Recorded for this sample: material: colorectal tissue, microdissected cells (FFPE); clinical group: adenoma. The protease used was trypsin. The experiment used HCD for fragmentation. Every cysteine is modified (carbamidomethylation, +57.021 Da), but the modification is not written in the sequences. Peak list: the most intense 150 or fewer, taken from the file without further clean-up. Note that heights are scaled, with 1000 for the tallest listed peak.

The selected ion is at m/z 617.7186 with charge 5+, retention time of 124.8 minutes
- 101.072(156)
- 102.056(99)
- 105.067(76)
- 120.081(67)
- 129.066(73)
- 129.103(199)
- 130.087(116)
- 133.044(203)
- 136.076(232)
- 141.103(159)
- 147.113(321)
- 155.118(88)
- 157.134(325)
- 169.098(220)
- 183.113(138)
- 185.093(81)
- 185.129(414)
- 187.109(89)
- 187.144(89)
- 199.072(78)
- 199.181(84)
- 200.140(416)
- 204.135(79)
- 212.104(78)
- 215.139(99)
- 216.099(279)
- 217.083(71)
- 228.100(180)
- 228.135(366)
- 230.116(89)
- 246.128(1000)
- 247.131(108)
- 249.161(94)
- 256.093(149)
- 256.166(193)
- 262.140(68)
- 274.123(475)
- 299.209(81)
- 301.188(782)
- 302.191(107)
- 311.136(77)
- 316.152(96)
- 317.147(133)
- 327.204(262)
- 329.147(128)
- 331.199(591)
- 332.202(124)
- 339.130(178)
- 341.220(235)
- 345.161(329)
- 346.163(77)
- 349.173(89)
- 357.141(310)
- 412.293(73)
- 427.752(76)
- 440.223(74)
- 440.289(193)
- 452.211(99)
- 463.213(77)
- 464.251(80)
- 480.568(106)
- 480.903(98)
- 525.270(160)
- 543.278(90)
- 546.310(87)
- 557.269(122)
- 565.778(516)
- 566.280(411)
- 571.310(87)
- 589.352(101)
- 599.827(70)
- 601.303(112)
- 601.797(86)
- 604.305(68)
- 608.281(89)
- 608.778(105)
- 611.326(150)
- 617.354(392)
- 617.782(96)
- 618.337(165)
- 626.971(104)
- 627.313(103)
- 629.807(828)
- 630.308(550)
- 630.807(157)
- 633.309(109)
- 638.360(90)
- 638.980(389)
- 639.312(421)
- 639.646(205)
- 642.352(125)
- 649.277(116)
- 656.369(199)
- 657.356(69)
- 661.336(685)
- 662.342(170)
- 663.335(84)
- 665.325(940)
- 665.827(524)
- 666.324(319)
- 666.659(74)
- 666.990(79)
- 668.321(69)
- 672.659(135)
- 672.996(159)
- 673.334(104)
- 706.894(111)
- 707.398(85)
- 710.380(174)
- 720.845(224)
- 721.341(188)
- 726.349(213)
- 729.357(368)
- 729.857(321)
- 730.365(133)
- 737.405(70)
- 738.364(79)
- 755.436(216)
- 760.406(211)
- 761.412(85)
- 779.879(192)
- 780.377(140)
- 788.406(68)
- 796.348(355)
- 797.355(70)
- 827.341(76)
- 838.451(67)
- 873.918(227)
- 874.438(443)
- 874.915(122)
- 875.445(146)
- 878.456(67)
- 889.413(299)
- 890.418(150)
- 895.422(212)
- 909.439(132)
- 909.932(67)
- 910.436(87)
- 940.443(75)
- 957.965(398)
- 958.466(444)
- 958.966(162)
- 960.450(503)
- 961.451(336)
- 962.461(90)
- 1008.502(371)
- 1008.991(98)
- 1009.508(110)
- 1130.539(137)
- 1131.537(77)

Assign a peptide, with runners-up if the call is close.
LAAAISEVVSQTPASTTQAGAPPRDTSQSDK - confident, 99%

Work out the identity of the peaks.
| m/z | ion |
|---|---|
| 147.113 | y1 +K |
| 262.140 | y2 +D |
| 349.173 | y3 +S |
| 1130.539 | y10 |
| 565.778 | y10++ |
| 629.807 | y12++ +GA |
| 665.325 | y13++ +A |
| 729.357 | y14++ +Q |
| 779.879 | y15++ +T |
| 873.918 | y17++ +ST |
| 909.439 | y18++ +A |
| 957.965 | y19++ +P |
| 638.980 | y19+++ |
| 672.659 | y20+++ +T |
| 185.129 | b2 +LA |
| 256.166 | b3 +A |
| 327.204 | b4 +A |
| 440.289 | b5 +I |
| 656.369 | b7 +SE |
| 755.436 | b8 +V |
| 129.103 | y1-H2O |
| 130.087 | y1-NH3 |
| 230.116 | y4-H2O++ |
| 274.123 | y5-NH3++ |
| 557.269 | y10-NH3++ |
| 720.845 | y14-NH3++ |
| 638.360 | b7-H2O |
| 157.134 | a2 |
| 299.209 | a4 |
| 412.293 | a5 |
| 316.152 | internal SEV |
| 317.147 | internal SQT |
| 101.072 | immonium Q |
| 102.056 | immonium E |
| 566.280 | y10++ isotope |
| 630.308 | y12++ isotope |
| 630.807 | y12++ 2nd isotope |
| 639.312 | y19+++ isotope |
| 639.646 | y19+++ 2nd isotope |
| 665.827 | y13++ isotope |
| 666.324 | y13++ 2nd isotope |
| 672.996 | y20+++ isotope |
| 673.334 | y20+++ 2nd isotope |
| 721.341 | y14-NH3++ isotope |
| 729.857 | y14++ isotope |
| 730.365 | y14++ 2nd isotope |
| 780.377 | y15++ isotope |
| 958.466 | y19++ isotope |
| 958.966 | y19++ 2nd isotope |
| 1131.537 | y10 isotope |

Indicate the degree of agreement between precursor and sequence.
The calculated value is m/z 617.7147, and the resulting error is +6.3 ppm.

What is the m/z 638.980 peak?
m/z 638.980 is y19+++: the last 19 residues (PASTTQAGAPPRDTSQSDK), charge 3+.